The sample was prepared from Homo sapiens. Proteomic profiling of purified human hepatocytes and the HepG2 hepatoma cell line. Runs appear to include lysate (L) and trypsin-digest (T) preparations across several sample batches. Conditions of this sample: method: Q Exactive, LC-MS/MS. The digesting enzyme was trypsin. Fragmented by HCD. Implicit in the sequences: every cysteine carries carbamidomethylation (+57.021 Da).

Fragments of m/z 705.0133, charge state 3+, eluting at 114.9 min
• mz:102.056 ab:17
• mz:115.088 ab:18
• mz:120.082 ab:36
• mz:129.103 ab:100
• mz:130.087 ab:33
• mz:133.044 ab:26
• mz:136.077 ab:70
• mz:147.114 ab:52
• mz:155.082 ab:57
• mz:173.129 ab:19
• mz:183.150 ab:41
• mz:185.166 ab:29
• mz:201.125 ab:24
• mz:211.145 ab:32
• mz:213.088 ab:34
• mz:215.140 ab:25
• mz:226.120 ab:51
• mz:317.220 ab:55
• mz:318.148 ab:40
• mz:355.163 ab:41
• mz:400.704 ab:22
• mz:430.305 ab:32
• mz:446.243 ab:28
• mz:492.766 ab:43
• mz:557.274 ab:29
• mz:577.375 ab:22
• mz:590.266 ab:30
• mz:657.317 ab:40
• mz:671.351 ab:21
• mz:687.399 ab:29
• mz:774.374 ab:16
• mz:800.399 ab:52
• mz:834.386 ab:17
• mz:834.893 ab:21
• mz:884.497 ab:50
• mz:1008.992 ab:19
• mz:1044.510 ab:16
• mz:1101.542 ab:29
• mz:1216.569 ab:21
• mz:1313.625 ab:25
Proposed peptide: PGYKPQEPN[Deamidated]GCGSYFLGLK (confidence 0.99)
Bond coverage: 12 of 18; From protein: Group XIIB secretory phospholipase A2-like protein (PLA2G12B, Q9BX93); Neutral mass: 2112.018 Da; Order taken from the database: P1-G2, P5-Q6, G10-C11, G12-Y14, G17-L18
Marked peaks:
• mz:102.056 ab:17 <Imm-E>
• mz:115.088 ab:18 <unassigned>
• mz:120.082 ab:36 <Imm-F>
• mz:129.103 ab:100 <y1-H2O>
• mz:130.087 ab:33 <y1-NH3>
• mz:133.044 ab:26 <Imm-C(cam)>
• mz:136.077 ab:70 <Imm-Y>
• mz:147.114 ab:52 <y1>
• mz:155.082 ab:57 <b2>
• mz:173.129 ab:19 <unassigned>
• mz:183.150 ab:41 <unassigned>
• mz:185.166 ab:29 <unassigned>
• mz:201.125 ab:24 <unassigned>
• mz:211.145 ab:32 <unassigned>
• mz:213.088 ab:34 <int PN[Deamidated]>
• mz:215.140 ab:25 <unassigned>
• mz:226.120 ab:51 <int PQ>
• mz:317.220 ab:55 <y3>
• mz:318.148 ab:40 <b3>
• mz:355.163 ab:41 <int PQE>
• mz:400.704 ab:22 <b7 2+>
• mz:430.305 ab:32 <y4>
• mz:446.243 ab:28 <b4>
• mz:492.766 ab:43 <unassigned>
• mz:557.274 ab:29 <unassigned>
• mz:577.375 ab:22 <y5>
• mz:590.266 ab:30 <unassigned>
• mz:657.317 ab:40 <y12 2+>
• mz:671.351 ab:21 <b6>
• mz:687.399 ab:29 <unassigned>
• mz:774.374 ab:16 <unassigned>
• mz:800.399 ab:52 <b7>
• mz:834.386 ab:17 <unassigned>
• mz:834.893 ab:21 <unassigned>
• mz:884.497 ab:50 <y8>
• mz:1008.992 ab:19 <unassigned>
• mz:1044.510 ab:16 <unassigned>
• mz:1101.542 ab:29 <y10>
• mz:1216.569 ab:21 <y11>
• mz:1313.625 ab:25 <y12>